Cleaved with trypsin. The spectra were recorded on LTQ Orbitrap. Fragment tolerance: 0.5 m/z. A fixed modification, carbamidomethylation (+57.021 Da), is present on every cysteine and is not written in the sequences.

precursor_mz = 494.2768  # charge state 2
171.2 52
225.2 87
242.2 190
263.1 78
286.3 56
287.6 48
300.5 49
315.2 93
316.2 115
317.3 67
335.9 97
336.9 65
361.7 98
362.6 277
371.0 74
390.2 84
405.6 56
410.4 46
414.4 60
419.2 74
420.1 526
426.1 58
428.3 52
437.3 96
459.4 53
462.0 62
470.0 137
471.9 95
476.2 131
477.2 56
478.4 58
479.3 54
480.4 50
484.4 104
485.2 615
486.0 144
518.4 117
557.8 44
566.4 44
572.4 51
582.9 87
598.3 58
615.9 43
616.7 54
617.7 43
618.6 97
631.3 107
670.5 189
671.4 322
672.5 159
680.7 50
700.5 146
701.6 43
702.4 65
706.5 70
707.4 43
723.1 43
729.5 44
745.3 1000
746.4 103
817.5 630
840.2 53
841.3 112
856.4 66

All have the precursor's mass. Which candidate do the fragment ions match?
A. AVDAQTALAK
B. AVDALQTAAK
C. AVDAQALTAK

B - AVDALQTAAK. The number of matched b and y ions is 8 for A, 11 for B and 8 for C.

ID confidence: very strong, 98%
Fragment ions: 390.2 = y4, 518.4 = y5, 631.3 = y6, 316.2 = y6++, 702.4 = y7, 817.5 = y8, 171.2 = b2, 470.0 = b5, 598.3 = b6, 841.3 = b9, 485.2 = parent-H2O++